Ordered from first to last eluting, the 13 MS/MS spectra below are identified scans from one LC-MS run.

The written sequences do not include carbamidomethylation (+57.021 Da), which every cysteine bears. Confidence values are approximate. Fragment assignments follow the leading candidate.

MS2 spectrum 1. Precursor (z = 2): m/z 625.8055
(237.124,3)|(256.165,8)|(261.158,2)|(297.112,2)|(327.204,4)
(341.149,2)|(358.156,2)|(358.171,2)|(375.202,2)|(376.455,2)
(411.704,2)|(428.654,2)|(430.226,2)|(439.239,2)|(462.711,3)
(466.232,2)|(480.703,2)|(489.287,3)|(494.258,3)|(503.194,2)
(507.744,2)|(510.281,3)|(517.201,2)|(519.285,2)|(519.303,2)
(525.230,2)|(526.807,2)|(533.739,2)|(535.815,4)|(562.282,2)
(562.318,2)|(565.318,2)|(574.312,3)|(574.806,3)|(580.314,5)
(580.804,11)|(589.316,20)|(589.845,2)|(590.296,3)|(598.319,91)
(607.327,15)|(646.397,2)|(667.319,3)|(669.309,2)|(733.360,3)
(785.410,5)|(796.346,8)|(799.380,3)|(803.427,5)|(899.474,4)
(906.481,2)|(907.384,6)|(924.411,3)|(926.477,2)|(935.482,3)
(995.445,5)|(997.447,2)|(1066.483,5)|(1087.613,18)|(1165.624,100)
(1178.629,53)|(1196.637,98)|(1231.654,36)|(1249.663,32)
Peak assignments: y_6 = 667.319 | y_7 +E = 796.346 | y_8 +Q = 924.411 | y_8++ = 462.711 | y_9 +A = 995.445 | y_10 +A = 1066.483 | y_10++ = 533.739 | y_11++ +L = 590.296 | b_3 +ALA = 256.165 | b_4 +A = 327.204 | b_8 = 799.380 | y_8-NH3 = 907.384 | y_10-NH3++ = 525.230
Plausible peptides:
1. ALAAQESQAM(+15.99)SK | 0.90
Modifications: oxidation on M10
Theoretical neutral mass: 1249.5973 Da
Matched intensity: 9%
Protein: CBS domain protein (BruAb1_1258, Q57CN8)

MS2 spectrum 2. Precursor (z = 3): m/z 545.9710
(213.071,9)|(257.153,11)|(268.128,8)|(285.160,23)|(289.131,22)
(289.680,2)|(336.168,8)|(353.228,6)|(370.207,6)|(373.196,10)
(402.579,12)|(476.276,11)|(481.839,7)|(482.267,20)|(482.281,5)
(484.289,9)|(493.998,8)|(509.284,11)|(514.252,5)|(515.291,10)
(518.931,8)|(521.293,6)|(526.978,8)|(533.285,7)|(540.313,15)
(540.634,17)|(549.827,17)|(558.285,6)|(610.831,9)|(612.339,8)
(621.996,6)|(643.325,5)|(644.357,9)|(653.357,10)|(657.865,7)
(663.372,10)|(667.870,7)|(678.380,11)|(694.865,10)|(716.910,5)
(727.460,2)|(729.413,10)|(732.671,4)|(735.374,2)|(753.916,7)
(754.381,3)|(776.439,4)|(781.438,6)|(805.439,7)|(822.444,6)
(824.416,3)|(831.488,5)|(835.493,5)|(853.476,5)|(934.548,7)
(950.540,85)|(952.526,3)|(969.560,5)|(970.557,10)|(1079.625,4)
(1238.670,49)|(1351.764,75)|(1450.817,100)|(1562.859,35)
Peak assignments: y_4 = 482.267 | y_8 = 853.476 | y_9 +P = 950.540 | y_11 +CK = 1238.670 | y_12 +L = 1351.764 | y_13 +V = 1450.817 | b_3 +GQV = 285.160 | b_13++ = 694.865 | y_8-H2O = 835.493 | y_11-H2O++ = 610.831 | y_12-NH3++ = 667.870 | y_13-H2O++ = 716.910 | y_14-NH3++ = 781.438 | b_3-NH3 = 268.128 | b_8-H2O = 822.444 | int. CK = 289.131 | int. PHT = 336.168 | int. KPGS = 370.207
Plausible peptides:
1. GQVLCKPGSVKPHTK | 0.99
Modifications: only the fixed ones
Theoretical neutral mass: 1634.8926 Da
Matched intensity: 54%
Protein: Elongation factor Tu (tuf1, Q2YM08)

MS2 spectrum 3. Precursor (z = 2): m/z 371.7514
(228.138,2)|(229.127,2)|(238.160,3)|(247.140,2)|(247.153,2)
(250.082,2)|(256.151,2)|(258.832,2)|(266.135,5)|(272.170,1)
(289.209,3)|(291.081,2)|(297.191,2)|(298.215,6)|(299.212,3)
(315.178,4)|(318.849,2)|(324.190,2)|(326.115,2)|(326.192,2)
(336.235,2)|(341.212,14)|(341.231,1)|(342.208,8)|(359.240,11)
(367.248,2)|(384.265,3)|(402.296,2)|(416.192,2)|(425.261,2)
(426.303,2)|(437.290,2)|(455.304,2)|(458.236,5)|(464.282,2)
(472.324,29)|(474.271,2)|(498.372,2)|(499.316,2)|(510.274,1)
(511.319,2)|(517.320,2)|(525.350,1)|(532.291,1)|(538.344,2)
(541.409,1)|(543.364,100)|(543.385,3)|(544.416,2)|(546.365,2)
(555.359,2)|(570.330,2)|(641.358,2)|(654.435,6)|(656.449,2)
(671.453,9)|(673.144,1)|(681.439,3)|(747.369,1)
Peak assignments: y_3 +LAR = 359.240 | y_4 +L = 472.324 | y_5 +A = 543.364 | y_6 +K = 671.453 | y_6++ = 336.235 | b_4 = 384.265 | y_2-NH3 = 229.127 | y_3-H2O = 341.231 | y_3-NH3 = 342.208 | y_4-NH3 = 455.304 | y_6-NH3 = 654.435 | int. ALL = 298.215
Plausible peptides:
1. AKALLAR | 0.95
Modifications: none
Theoretical neutral mass: 741.4861 Da
Matched intensity: 62%
Protein: Glutaredoxin (grxC, Q57B16)

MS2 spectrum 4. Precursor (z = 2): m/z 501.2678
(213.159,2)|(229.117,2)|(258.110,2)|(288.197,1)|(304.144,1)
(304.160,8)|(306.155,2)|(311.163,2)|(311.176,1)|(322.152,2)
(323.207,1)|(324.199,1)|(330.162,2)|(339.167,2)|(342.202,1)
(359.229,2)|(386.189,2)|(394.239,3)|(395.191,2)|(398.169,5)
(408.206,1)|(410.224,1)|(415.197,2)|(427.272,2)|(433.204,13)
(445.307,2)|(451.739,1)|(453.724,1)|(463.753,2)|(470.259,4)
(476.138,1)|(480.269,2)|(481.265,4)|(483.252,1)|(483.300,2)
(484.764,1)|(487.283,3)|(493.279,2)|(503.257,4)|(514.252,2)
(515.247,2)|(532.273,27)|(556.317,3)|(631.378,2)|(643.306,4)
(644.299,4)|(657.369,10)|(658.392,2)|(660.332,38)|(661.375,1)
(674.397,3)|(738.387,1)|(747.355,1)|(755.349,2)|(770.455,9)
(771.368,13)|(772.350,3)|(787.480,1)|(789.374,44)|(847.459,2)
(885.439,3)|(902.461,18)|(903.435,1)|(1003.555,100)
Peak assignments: y_2 +ER = 304.160 | y_3 +E = 433.204 | y_4 +V = 532.273 | y_5 +Q = 660.332 | y_6 +E = 789.374 | y_6++ = 395.191 | y_7 +L = 902.461 | b_2 +VL = 213.159 | b_3 +E = 342.202 | b_4 +Q = 470.259 | y_3-H2O = 415.197 | y_4-NH3 = 515.247 | y_5-NH3 = 643.306 | y_6-H2O = 771.368 | y_6-NH3 = 772.350 | y_6-H2O++ = 386.189 | y_7-NH3 = 885.439 | int. VE = 229.117 | int. EQ = 258.110
Plausible peptides:
1. VLEQVEER | 0.99
Modifications: none
Theoretical neutral mass: 1000.5189 Da
Matched intensity: 49%
Protein: DNA repair protein RecN (recN, Q57C88)

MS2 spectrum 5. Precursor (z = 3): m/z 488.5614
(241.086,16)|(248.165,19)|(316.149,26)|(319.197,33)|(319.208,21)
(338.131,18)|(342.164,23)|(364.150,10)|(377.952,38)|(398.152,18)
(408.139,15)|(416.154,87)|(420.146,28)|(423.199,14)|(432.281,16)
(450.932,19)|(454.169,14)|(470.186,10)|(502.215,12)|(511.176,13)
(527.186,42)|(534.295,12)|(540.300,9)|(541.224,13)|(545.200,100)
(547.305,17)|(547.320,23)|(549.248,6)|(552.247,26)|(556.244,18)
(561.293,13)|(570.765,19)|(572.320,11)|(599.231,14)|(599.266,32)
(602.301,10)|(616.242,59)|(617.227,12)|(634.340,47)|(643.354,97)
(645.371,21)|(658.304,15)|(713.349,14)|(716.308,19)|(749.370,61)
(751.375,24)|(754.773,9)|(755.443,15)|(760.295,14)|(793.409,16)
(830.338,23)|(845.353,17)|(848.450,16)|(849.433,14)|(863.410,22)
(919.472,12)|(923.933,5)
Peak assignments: y_2 +TK = 248.165 | y_3 +A = 319.197 | y_4 +I = 432.281 | y_5 +D = 547.305 | y_6 +S = 634.340 | y_7 +D = 749.370 | y_8 +V = 848.450 | y_9 +A = 919.472 | b_3 +HDY = 416.154 | b_4 +E = 545.200 | b_5 +A = 616.242 | b_7 +VD = 830.338 | b_3-H2O = 398.152 | b_4-H2O = 527.186 | int. SDI = 316.149 | int. YEA = 364.150 | int. DYE = 408.139
Plausible peptides:
1. HDYEAVDSDIATK | 0.99
Modifications: none
Theoretical neutral mass: 1462.6576 Da
Matched intensity: 45%
Protein: phosphoglucomutase (alpha-D-glucose-1,6-bisphosphate-dependent) (pgm, Q57FV8)

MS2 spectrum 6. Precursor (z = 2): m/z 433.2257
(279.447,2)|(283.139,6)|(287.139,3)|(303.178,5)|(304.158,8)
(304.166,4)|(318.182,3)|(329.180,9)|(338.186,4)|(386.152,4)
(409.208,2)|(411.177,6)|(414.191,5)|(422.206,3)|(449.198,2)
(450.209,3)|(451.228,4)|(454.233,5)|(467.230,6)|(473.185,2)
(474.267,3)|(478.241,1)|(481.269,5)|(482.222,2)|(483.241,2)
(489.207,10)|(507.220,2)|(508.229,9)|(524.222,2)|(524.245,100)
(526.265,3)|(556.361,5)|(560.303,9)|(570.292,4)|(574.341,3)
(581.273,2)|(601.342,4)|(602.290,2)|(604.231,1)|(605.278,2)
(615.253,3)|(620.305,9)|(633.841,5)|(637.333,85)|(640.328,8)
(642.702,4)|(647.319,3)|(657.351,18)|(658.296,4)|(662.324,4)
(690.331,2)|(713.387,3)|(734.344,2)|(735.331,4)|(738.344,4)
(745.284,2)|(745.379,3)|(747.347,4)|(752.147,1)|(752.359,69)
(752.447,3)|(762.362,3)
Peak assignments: y_2 +ER = 304.158 | y_3 +Y = 467.230 | y_4 +G = 524.245 | y_5 +I = 637.333 | y_6 +D = 752.359 | y_2-NH3 = 287.139 | y_4-NH3 = 507.220 | y_5-NH3 = 620.305 | y_6-H2O = 734.344 | y_6-NH3 = 735.331
Plausible peptides:
1. IDIGYER | 0.99
Modifications: none
Theoretical neutral mass: 864.4341 Da
Matched intensity: 58%
Protein: Heme transporter BhuA (bhuA, Q576D7)

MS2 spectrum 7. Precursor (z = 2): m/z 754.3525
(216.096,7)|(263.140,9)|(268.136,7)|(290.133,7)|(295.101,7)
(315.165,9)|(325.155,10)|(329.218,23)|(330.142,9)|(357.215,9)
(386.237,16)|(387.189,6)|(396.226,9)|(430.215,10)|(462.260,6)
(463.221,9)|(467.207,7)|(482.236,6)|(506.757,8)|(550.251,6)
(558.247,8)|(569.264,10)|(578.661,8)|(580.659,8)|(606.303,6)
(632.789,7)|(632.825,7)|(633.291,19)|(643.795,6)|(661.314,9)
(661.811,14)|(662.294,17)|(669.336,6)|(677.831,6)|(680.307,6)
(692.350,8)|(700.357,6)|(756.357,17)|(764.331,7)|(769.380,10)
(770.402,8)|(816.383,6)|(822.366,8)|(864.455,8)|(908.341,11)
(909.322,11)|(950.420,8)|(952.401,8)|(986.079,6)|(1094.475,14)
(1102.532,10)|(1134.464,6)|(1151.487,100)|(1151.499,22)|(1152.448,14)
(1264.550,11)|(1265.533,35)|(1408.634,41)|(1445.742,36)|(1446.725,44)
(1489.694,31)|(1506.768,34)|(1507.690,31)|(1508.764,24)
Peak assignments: y_7 = 822.366 | y_8 +Q = 950.420 | y_10 +GS = 1094.475 | y_11 +G = 1151.499 | y_12++ +I = 632.789 | y_13++ +G = 661.314 | y_14 +S = 1408.634 | b_4 = 357.215 | b_13 = 1264.550 | y_8-NH3++ = 467.207 | y_11-NH3 = 1134.464 | b_5-H2O = 396.226 | a_4 = 329.218 | y_13++ isotope = 661.811
Plausible peptides:
1. VSGIGGSQDNSFDPK | 0.99
Modifications: none
Theoretical neutral mass: 1506.6951 Da
Matched intensity: 21%
Protein: Bacterial surface antigen (D15) domain-containing protein (BruAb1_0048, Q57FW8)

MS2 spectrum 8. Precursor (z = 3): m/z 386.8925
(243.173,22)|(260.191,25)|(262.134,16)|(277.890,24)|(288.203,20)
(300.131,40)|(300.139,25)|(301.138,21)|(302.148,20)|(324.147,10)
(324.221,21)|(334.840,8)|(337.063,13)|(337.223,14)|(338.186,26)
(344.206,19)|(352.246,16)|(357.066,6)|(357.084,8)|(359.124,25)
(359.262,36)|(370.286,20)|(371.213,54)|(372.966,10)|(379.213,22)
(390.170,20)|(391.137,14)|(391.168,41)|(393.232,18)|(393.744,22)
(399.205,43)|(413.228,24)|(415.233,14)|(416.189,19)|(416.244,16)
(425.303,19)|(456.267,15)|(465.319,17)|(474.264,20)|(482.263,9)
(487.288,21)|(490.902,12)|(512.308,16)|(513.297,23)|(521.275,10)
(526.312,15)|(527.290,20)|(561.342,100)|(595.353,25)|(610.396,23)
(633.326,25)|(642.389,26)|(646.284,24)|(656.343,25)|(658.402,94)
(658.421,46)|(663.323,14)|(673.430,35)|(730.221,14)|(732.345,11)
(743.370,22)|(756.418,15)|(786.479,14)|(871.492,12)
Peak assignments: y_2 +IK = 260.191 | y_3 +V = 359.262 | y_5 +AM = 561.342 | y_6 +P = 658.402 | y_7 +K = 786.479 | y_7++ = 393.744 | y_2-NH3 = 243.173
Plausible peptides:
1. GSDLKPAMVIK | 0.90
Modifications: none
Theoretical neutral mass: 1157.6478 Da
Matched intensity: 21%
Protein: DNA-directed RNA polymerase subunit beta' (rpoC, Q57CP9)

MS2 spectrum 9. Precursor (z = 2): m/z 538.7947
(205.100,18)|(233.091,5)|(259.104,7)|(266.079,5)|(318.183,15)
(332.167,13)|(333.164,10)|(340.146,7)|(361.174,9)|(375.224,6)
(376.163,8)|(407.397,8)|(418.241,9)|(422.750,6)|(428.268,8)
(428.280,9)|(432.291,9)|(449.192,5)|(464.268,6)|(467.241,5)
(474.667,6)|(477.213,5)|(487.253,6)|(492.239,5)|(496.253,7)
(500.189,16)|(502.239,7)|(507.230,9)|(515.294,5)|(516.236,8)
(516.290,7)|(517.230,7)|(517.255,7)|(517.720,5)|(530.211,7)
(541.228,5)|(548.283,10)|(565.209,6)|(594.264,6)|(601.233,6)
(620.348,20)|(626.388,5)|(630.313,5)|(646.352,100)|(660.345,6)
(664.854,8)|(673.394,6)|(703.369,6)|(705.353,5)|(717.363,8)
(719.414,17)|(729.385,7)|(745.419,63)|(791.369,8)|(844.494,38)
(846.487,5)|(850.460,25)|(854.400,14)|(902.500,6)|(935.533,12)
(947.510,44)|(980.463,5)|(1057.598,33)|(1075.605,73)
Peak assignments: y_4 = 418.241 | y_6 +VE = 646.352 | y_7 +V = 745.419 | y_8 +V = 844.494 | y_8++ = 422.750 | b_2 +TM = 233.091 | b_3 +V = 332.167 | a_2 = 205.100
Plausible peptides:
1. TMVVVEGVSR | 0.90
Modifications: none
Theoretical neutral mass: 1075.5696 Da
Matched intensity: 30%
Protein: UbiB (ubiB, Q576Q1)

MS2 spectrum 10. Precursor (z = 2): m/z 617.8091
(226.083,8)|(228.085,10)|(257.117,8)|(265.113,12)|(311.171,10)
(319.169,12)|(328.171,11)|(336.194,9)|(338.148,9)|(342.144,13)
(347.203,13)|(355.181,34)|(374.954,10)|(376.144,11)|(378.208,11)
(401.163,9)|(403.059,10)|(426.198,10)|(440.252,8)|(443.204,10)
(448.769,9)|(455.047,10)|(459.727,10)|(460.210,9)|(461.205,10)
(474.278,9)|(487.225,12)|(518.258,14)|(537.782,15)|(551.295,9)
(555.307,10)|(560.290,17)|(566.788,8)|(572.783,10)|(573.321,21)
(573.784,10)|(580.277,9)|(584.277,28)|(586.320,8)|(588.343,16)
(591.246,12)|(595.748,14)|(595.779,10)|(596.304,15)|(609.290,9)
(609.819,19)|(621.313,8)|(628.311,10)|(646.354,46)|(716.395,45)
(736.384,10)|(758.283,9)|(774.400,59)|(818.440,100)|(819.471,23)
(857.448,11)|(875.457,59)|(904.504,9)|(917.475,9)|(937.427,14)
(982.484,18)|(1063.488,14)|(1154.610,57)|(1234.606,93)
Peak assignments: y_3 +TAR = 347.203 | y_5 +QI = 588.343 | y_7 +GE = 774.400 | y_8 +T = 875.457 | y_10++ +PF = 560.290 | b_4 = 461.205 | y_8-H2O = 857.448 | y_10-H2O++ = 551.295 | b_3-H2O = 342.144 | p-NH3++ = 609.290 | p = 1234.606
Plausible peptides:
1. DPFTGEQITAR | 0.99
Modifications: none
Theoretical neutral mass: 1233.5990 Da
Matched intensity: 27%
Protein: DNA topoisomerase 1 (topA, Q578A3)

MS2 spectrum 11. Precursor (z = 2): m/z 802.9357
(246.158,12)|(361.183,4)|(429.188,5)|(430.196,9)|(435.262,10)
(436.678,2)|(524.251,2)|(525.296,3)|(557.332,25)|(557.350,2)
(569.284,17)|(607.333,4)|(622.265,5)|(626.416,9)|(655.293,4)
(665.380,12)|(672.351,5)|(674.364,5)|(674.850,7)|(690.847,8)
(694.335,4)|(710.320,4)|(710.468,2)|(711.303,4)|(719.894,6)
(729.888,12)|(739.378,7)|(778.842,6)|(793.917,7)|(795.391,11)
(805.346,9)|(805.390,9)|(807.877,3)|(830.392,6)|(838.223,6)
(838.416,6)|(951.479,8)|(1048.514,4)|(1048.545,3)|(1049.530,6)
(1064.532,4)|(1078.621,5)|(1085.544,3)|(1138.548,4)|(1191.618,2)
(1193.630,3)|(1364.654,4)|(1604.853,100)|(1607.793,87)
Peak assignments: y_5 = 557.332 | y_6 +D = 672.351 | y_10 = 1191.618 | b_9 = 1048.545 | b_13++ = 729.888 | p-H2O++ = 793.917 | p = 1604.853
Plausible peptides:
1. DGLKIDYKDPAIEK | 0.90
Modifications: none
Theoretical neutral mass: 1603.8457 Da
Matched intensity: 32%
Protein: Parvulin-like PPIase (BruAb1_1919, Q57AV6)

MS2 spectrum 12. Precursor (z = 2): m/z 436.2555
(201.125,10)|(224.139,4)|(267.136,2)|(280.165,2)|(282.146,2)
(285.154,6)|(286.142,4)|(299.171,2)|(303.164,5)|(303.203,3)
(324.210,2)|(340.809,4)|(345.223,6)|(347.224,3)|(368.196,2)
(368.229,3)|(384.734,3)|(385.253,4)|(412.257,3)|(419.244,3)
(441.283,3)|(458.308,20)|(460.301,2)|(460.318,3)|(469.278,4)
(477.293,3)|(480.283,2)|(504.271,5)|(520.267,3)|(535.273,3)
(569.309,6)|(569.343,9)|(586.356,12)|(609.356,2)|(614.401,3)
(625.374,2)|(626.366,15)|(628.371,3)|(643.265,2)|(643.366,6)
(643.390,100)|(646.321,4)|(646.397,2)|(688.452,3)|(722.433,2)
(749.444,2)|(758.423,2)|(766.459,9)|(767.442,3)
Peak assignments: y_3 +VAR = 345.223 | y_4 +L = 458.308 | y_5 +Q = 586.356 | y_6 +G = 643.390 | b_3 +DLG = 286.142 | y_4-NH3 = 441.283 | y_5-NH3 = 569.343 | y_6-NH3 = 626.366 | a_2 = 201.125 | int. LGQ = 299.171 | int. LGQL = 412.257
Plausible peptides:
1. DLGQLVAR | 0.98
Modifications: none
Theoretical neutral mass: 870.4923 Da
Matched intensity: 60%
Protein: Dihydroxy-acid dehydratase (ilvD, Q57FS2)

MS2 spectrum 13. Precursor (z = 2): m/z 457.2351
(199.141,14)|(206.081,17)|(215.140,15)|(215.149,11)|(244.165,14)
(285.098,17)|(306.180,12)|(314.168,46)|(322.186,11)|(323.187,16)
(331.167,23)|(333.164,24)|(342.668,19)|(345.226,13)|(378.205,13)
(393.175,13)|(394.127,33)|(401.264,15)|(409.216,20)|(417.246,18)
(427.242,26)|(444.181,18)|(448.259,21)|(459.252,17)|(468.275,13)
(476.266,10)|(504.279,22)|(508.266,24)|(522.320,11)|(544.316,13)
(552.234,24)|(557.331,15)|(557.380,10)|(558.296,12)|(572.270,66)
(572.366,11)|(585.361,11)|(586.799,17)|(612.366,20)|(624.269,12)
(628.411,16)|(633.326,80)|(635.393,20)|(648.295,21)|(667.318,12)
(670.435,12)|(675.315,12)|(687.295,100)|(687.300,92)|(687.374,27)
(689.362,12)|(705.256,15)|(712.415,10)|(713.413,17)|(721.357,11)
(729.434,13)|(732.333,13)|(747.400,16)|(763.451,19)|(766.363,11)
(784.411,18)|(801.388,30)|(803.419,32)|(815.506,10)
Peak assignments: y_3 +DFK = 409.216 | y_4 +Y = 572.270 | y_5 +D = 687.300
Plausible peptides:
1. LIDYDFK | 0.90
Modifications: none
Theoretical neutral mass: 912.4593 Da
Matched intensity: 13%
Protein: ABC transporter, periplasmic substrate-binding protein (BruAb2_0510, Q578K5)

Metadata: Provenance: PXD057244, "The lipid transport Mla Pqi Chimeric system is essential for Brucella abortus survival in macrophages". Sample species: Brucella abortus. The study characterises Mpc, a lipid transport complex with homology to the Mla and Pqi systems, in Brucella abortus, looking at its roles in envelope stress tolerance, macrophage survival and outer membrane vesicle lipid composition. This proteomics dataset is a Strep-tag pull-down of MpcA from a strain carrying chromosomal MpcA-StrepTag, used to identify its interaction partners. Proteins were proteolysed with trypsin. Analysis was carried out on timsTOF Pro.